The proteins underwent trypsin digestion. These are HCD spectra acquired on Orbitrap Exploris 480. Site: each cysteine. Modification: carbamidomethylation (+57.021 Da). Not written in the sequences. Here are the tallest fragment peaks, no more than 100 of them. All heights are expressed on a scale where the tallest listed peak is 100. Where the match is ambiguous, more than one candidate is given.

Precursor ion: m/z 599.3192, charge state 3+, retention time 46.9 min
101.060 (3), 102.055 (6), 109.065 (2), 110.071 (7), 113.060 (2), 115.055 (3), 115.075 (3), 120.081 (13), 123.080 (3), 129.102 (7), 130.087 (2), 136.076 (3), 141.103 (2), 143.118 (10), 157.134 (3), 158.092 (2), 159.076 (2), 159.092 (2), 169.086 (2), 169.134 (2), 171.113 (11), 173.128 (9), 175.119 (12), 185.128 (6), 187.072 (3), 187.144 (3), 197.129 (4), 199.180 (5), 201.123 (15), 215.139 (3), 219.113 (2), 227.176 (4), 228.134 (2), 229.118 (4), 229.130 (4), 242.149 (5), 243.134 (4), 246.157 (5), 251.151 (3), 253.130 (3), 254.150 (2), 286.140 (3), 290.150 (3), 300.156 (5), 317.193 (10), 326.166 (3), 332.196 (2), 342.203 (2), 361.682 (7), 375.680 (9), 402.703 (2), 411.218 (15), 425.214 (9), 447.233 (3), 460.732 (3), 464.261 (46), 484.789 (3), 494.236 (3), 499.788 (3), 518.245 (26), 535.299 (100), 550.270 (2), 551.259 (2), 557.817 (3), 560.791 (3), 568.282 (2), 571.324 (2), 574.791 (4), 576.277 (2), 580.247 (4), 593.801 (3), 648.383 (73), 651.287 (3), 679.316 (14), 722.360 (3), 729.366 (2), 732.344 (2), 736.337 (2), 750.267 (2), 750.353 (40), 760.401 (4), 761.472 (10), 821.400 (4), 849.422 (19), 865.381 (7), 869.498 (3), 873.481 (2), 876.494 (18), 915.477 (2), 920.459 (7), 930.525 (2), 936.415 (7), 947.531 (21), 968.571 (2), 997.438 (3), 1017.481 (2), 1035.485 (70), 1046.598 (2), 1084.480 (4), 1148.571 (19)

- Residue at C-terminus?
  That is arginine (R).

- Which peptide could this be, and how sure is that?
  VAEGHGQAVADILAFAAR
Confidence: 99%

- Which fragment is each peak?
  175.119  y1
246.157  y2
317.193  y3
464.261  y4
535.299  y5
648.383  y6
761.472  y7
876.494  y8
947.531  y9
1046.598  y10
171.113  b2
300.156  b3
494.236  b5
551.259  b6
679.316  b7
750.353  b8
375.680  b8^2+
849.422  b9
425.214  b9^2+
920.459  b10
460.732  b10^2+
1035.485  b11
518.245  b11^2+
1148.571  b12
574.791  b12^2+
158.092  y1-17
229.130  y2-17
447.233  y4-17
732.344  b8-18
1017.481  b11-18
143.118  a2
722.360  a8
157.134  internal LA-28
159.076  internal EG-28
185.128  internal LA
187.072  internal EG
199.180  internal IL-28
201.123  internal DI-28
219.113  internal AF
227.176  internal IL
229.118  internal DI
242.149  internal AVA
286.140  internal VAD
290.150  internal AFA
332.196  internal LAF
342.203  internal DIL
102.055  imm E
110.071  imm H
120.081  imm F

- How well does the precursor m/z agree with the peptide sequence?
  Expected m/z 599.3198; deviation -1.1 ppm.

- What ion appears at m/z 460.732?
  It is b10^2+ at m/z 460.732: the first 10 residues (VAEGHGQAVA), charge 2+.

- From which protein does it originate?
  Cobaltochelatase subunit CobN (C0Q92_24270, A0A8G2E1F1, Streptomyces albidoflavus), residues 745 to 762; number of other genes with the same peptide: 2.